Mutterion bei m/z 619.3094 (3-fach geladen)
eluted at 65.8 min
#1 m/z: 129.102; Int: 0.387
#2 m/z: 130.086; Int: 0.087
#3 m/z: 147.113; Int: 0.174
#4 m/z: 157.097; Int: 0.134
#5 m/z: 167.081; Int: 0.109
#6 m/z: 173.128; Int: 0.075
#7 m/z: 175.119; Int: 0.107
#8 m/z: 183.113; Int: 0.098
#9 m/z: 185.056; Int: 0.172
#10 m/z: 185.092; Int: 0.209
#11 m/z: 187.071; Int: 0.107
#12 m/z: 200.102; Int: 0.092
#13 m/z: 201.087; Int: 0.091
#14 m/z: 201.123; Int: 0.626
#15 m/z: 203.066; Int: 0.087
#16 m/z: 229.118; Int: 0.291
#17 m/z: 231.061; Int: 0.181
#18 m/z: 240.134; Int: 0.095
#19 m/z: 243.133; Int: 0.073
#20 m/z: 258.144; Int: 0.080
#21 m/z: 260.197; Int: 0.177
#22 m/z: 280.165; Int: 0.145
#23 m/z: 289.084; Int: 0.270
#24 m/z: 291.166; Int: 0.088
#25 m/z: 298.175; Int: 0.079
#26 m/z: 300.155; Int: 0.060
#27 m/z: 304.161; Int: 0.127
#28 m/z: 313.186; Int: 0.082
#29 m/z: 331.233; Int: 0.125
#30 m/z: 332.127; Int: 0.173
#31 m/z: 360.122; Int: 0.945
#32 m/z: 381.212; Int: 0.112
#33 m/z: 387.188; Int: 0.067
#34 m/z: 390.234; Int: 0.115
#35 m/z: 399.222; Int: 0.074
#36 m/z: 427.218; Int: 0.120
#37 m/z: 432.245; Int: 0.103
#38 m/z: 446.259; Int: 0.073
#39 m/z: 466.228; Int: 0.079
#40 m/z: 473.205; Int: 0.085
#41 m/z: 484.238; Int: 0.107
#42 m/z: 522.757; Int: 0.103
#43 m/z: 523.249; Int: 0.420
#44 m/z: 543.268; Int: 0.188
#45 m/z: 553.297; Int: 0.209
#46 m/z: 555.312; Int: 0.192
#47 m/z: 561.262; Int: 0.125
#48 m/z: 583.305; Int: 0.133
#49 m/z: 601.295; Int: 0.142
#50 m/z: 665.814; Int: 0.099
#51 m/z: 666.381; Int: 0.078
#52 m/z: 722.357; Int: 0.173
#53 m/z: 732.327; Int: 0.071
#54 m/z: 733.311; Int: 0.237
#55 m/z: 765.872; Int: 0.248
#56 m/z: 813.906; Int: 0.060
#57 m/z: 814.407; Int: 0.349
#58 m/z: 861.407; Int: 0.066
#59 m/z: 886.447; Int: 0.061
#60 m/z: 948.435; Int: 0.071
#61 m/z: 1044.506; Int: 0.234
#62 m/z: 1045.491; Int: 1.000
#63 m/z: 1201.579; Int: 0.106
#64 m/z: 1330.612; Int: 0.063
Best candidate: VEPSLEGVPSKGN[Deamidated]QEER (strong, 95%)
Modifications: deamidation on N13
Monoisotopic mass: 1854.8959 Da
Explained intensity: 55%
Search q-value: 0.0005
Precursor neutral mass: 1854.906 Da
Peak annotations:
| m/z | ion |
|---|---|
| 175.12 | y(1) |
| 304.16 | y(2) |
| 561.26 | y(4) |
| 733.31 | y(6) |
| 861.41 | y(7) |
| 948.44 | y(8) |
| 1045.49 | y(9) |
| 523.25 | y(9)(2+) |
| 1201.58 | y(11) |
| 601.30 | y(11)(2+) |
| 1330.61 | y(12) |
| 665.81 | y(12)(2+) |
| 722.36 | y(13)(2+) |
| 765.87 | y(14)(2+) |
| 543.27 | y(15)(3+) |
| 229.12 | b(2) |
| 553.30 | b(11)-18(2+) |
| 201.12 | a(2) |
| 298.18 | a(3) |
| 129.10 | internal GV-28 |
| 157.10 | internal GV |
| 167.08 | internal PS-18 |
| 185.09 | internal PS |
| 187.07 | internal EG |
| 243.13 | internal LE |
| 300.16 | internal LEG |
| 313.19 | internal PSK |
| 387.19 | internal SLEG |
| 399.22 | internal LEGV |
| 427.22 | internal EPSL |
| 484.24 | internal PSLEG |
| 583.31 | internal PSLEGV |

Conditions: Organisms in this study: Macaca mulatta and Rattus norvegicus. The sample: material: dorsolateral prefrontal cortex; time: 28.6 years of age; age group: aged; extract: heat-stable fraction, total lysate (unenriched). Cleavage enzyme: trypsin. MS instrument: Q Exactive.